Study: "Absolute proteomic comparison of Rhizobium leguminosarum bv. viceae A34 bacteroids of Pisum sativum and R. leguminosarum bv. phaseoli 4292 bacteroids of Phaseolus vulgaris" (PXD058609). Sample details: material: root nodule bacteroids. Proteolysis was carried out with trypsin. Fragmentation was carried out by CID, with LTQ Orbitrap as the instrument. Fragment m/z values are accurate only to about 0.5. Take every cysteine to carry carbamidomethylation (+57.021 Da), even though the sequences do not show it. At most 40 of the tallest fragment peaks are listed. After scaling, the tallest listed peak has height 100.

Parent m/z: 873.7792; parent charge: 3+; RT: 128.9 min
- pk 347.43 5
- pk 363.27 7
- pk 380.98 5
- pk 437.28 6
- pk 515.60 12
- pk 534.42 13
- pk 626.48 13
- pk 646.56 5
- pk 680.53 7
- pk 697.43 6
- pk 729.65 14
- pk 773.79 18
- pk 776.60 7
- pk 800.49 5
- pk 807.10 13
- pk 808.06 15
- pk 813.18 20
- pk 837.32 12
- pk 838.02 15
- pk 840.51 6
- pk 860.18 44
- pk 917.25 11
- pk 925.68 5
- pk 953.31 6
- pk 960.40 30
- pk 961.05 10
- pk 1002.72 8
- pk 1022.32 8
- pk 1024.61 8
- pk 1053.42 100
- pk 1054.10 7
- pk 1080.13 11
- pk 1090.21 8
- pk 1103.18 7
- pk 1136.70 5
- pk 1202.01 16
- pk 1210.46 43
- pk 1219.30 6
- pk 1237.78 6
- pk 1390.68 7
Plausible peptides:
#1 TVTNVGEANSSYEVTVKPPEGVDVK	90%
Mods: none
Chemical formula: C113H183N29O42
Calculated monoisotopic mass: 2618.3075 Da
Precursor error: +3.1 ppm
Explained intensity: 43%
Cleavages seen: 8 of 24
Source protein: Subtilisin-like protease (PHAVU_003G214100g, V7CBN8)
Position in protein: 669-693
Species: Phaseolus vulgaris
Precursor neutral mass: 2618.316 Da
Peak identities: 534.42 is y10++, 646.56 is y6, 773.79 is y22+++, 807.10 is y23+++, 840.51 is y8, 960.40 is y18++, 1024.61 is y19++, 1053.42 is y20++, 1210.46 is y23++